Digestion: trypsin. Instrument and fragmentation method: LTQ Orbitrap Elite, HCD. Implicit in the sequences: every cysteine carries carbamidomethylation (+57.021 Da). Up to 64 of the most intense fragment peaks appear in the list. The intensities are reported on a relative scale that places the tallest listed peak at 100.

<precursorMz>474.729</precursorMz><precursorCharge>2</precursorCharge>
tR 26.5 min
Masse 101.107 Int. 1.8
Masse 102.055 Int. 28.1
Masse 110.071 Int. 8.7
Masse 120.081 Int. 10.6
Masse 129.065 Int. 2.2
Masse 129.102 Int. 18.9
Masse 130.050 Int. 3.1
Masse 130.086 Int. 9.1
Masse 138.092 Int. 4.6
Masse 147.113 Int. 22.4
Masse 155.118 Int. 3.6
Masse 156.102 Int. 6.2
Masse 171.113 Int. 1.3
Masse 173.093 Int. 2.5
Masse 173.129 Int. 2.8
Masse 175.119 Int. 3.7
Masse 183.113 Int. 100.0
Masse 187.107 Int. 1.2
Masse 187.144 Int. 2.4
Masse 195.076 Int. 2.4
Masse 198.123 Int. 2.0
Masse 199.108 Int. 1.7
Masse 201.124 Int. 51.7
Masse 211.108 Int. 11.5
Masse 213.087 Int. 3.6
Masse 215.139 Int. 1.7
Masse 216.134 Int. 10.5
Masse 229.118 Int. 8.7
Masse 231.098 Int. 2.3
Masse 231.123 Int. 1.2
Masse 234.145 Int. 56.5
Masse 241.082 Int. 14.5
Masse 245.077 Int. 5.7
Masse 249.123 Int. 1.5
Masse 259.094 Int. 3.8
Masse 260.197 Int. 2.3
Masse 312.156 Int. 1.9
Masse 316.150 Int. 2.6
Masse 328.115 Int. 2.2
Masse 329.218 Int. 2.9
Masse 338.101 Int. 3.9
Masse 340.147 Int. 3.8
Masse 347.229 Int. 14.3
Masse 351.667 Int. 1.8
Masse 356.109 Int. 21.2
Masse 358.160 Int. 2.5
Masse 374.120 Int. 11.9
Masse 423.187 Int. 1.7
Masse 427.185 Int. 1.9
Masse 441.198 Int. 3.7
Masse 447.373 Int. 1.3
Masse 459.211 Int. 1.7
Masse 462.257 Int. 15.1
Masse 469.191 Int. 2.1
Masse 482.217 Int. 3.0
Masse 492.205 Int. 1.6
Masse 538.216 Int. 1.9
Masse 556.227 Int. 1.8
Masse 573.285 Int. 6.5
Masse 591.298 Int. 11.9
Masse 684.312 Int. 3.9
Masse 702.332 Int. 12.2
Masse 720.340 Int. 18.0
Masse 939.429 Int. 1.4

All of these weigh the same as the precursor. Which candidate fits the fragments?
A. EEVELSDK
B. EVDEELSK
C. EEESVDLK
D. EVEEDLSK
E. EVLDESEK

Candidate D: EVEEDLSK. Count the b and y ions that match: 5 for A, 5 for B, 3 for C, 8 for D and 3 for E.

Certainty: 99%
Assigned peaks:
* 147.113 = y1
* 234.145 = y2
* 347.229 = y3
* 462.257 = y4
* 591.298 = y5
* 720.340 = y6
* 229.118 = b2
* 358.160 = b3
* 129.102 = y1-18
* 130.086 = y1-17
* 216.134 = y2-18
* 329.218 = y3-18
* 573.285 = y5-18
* 702.332 = y6-18
* 351.667 = y6-18^2
* 211.108 = b2-18
* 340.147 = b3-18
* 469.191 = b4-18
* 102.055 = a1
* 201.124 = a2
* 231.098 = internal EE-28
* 241.082 = internal EE-18
* 245.077 = internal ED
* 259.094 = internal EE
* 316.150 = internal DLS
* 356.109 = internal EED-18
* 374.120 = internal EED
* 101.107 = immonium K